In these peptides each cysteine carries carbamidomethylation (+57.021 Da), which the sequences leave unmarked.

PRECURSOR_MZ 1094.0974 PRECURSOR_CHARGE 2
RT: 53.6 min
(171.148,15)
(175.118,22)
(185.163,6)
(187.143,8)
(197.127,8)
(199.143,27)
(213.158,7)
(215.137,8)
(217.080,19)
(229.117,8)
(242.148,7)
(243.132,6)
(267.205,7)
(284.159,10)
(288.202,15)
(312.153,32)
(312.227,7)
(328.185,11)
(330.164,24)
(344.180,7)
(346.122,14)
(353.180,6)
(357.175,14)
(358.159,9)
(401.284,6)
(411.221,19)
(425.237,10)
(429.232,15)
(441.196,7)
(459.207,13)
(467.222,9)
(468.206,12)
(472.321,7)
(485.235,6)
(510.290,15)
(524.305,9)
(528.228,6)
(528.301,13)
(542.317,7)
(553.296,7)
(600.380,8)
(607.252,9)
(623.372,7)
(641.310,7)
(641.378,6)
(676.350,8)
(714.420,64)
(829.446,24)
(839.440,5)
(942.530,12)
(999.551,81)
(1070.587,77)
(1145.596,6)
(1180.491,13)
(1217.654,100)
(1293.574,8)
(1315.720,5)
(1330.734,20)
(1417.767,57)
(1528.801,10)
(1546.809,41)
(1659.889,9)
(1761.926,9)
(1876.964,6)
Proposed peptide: VVLDTIESLFAGLDNQAILR
Reliability: 0.99
Also possible: n/a
Modifications: none
Elemental formula: C98H163N25O31
Bonds covered: 17 of 19
Species: Flavobacterium johnsoniae
Order not shown by the fragments: D4-T5
Matched peaks:
| m/z | ion |
|---|---|
| 1217.654 | y11 |
| 999.551 | y9 |
| 1070.587 | y10 |
| 714.420 | y6 |
| 1417.767 | y13 |
| 1546.809 | y14 |
| 312.153 | int. LDT-H2O |
| 199.143 | b2 |
| 330.164 | int. LDT |
| 829.446 | y7 |
| 175.118 | y1 |
| 1330.734 | y12 |
| 217.080 | int. DT |
| 288.202 | y2 |
| 510.290 | b5-H2O |
| 171.148 | a2 |
| 429.232 | int. VLDT |
| 357.175 | int. AGLD |
| 528.301 | b5 |
| 459.207 | int. DTIE |
| 942.530 | y8 |
| 328.185 | int. VLD |
| 1528.801 | y14-H2O |
| 1659.889 | y15 |
| 197.127 | int. TI-H2O |
| 215.137 | int. TI |
| 600.380 | y5 |
| 187.143 | int. TI-CO |
| 229.117 | int. LD |
| 213.158 | int. VL |
| 242.148 | int. AGL |
| 472.321 | y4 |
| 623.372 | b6-H2O |
| 312.227 | b3 |
| 344.180 | int. TIE |
| 243.132 | int. IE |
| 185.163 | int. VL-CO |
| 641.378 | b6 |
| 401.284 | y3 |
| 839.440 | b8-H2O |

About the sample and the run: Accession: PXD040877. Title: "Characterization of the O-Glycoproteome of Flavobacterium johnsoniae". The sample derives from Flavobacterium johnsoniae UW101. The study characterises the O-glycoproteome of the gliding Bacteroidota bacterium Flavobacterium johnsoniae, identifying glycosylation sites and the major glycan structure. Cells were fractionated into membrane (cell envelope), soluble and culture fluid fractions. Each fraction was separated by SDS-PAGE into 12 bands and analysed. Sample details: strain: UW101; material: soluble fraction; extract: SDS-PAGE gel bands, trypsin digest. The peptides result from digestion with trypsin. Instrument of acquisition: Orbitrap Fusion Lumos.